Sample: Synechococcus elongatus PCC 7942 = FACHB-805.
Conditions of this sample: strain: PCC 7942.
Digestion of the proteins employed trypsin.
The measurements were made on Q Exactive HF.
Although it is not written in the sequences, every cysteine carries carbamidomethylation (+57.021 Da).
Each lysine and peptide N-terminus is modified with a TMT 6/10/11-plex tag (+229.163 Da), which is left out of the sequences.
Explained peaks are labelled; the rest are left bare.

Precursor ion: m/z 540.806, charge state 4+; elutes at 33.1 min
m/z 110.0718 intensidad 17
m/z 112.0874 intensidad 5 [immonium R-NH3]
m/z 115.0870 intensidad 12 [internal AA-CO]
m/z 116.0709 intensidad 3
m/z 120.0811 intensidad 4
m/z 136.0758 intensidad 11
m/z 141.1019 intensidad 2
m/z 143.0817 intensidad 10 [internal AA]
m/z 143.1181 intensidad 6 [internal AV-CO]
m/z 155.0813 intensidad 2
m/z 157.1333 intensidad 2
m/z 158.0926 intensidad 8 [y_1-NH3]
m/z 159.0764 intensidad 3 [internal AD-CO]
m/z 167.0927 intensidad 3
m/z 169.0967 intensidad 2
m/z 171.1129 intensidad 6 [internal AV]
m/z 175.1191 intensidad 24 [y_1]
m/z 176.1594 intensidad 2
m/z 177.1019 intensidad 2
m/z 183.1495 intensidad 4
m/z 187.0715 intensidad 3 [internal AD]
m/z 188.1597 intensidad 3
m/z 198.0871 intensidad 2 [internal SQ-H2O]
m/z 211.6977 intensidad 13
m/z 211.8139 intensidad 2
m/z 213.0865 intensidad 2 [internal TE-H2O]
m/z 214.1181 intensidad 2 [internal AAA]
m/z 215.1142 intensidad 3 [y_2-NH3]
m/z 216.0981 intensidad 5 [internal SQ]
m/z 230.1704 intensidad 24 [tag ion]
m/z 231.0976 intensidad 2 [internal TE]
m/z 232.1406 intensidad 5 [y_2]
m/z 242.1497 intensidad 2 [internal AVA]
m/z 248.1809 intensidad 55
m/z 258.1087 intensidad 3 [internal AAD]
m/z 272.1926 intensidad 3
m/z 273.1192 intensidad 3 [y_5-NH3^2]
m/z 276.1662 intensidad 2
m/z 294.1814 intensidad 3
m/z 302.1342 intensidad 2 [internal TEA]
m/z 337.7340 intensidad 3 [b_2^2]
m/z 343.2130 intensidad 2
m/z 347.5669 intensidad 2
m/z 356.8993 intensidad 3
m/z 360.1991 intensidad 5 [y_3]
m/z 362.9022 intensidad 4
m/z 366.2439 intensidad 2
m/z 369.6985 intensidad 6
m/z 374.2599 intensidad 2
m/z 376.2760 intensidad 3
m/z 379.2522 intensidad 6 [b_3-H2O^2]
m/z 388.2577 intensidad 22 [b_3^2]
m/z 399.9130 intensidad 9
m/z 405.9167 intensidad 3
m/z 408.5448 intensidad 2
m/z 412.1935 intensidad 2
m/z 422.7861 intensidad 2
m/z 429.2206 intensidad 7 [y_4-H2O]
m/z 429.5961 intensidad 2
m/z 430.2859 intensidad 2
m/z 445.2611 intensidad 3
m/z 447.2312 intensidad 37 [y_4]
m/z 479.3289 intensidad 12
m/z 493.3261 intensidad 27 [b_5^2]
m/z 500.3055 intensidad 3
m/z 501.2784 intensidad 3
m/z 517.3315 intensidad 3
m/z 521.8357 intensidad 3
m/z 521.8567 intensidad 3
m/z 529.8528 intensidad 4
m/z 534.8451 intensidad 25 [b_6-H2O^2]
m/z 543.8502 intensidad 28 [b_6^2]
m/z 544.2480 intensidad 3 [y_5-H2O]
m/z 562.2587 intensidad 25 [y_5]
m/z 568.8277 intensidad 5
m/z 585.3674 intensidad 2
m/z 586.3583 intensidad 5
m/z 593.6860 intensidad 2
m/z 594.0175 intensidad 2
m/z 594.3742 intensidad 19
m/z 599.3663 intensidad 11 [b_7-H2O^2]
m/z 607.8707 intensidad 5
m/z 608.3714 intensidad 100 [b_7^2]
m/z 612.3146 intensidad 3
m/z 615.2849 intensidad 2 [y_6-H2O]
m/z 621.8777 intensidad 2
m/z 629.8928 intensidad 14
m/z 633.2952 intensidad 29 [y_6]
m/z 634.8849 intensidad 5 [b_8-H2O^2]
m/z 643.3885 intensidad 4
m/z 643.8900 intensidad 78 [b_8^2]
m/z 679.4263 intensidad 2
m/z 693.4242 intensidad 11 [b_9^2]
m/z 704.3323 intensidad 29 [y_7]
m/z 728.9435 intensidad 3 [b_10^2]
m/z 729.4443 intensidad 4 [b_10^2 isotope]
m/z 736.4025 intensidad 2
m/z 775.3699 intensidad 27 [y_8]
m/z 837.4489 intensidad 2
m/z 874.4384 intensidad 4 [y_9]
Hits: {"SKTPLTEAVAAADSQGR": "99%"}
Mods: only the fixed ones | Elemental formula: C86[13C]8H160N24[15N]2O31 | Calculated mass: 2159.1952 Da | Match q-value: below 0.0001 | Precursor neutral mass: 2159.195 Da | Order taken from the database: S1-K2, P4-L5